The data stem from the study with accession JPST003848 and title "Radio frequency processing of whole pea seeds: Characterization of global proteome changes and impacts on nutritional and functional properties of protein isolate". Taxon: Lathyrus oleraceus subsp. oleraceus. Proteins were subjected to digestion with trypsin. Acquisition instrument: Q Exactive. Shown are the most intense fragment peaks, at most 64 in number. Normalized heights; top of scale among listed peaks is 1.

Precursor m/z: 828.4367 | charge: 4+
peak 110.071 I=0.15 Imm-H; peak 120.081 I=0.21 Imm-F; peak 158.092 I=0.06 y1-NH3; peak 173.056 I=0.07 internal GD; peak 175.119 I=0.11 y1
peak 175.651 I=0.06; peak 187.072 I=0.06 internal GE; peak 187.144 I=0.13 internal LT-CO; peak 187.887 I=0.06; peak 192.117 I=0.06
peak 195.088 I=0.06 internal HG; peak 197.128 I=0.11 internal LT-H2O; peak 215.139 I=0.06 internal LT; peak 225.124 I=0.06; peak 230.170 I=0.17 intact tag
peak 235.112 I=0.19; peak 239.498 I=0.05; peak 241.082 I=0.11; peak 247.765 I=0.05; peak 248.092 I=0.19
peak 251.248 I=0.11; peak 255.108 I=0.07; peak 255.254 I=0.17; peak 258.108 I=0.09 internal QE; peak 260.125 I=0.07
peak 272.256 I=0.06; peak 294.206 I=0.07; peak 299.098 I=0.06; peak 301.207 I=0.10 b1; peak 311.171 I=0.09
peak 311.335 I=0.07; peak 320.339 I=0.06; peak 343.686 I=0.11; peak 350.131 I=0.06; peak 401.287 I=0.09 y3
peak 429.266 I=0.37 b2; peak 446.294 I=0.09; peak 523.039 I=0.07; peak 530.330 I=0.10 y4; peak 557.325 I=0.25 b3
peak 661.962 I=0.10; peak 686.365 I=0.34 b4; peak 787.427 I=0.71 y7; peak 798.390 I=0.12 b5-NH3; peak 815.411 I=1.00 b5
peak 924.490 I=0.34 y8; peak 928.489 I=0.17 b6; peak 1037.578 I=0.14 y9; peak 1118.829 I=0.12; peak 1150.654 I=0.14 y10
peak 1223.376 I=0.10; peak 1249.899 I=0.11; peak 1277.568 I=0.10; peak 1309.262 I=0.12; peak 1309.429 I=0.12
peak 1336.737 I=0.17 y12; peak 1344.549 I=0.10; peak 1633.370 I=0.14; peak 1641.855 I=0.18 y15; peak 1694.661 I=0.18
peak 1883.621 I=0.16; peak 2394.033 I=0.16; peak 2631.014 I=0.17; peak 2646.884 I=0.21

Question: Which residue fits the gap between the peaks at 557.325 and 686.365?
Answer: The residue matching the gap of 129.040 is glutamate (E), residue mass 129.043.

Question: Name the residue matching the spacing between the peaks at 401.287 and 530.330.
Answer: Observed 129.043, residue mass 129.043, matched to glutamate (E).

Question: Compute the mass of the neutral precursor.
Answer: 3309.718 Da = 4 × (m/z − 1.00728).

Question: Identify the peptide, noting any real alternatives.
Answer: [TMT6plex]-AQQEEIGDGANLTISFAGELLHGAEELIR [0.99]

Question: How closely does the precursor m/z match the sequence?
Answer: Computed m/z 828.4334, giving +4.0 ppm error.

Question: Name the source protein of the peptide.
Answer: Aspartyl/Glutamyl-tRNA(Gln) amidotransferase subunit B/E catalytic domain-containing protein (KIW84_050461, A0A9D4WJF4, Pisum sativum), residues 481 to 509 (other genes whose proteins hold it: 5).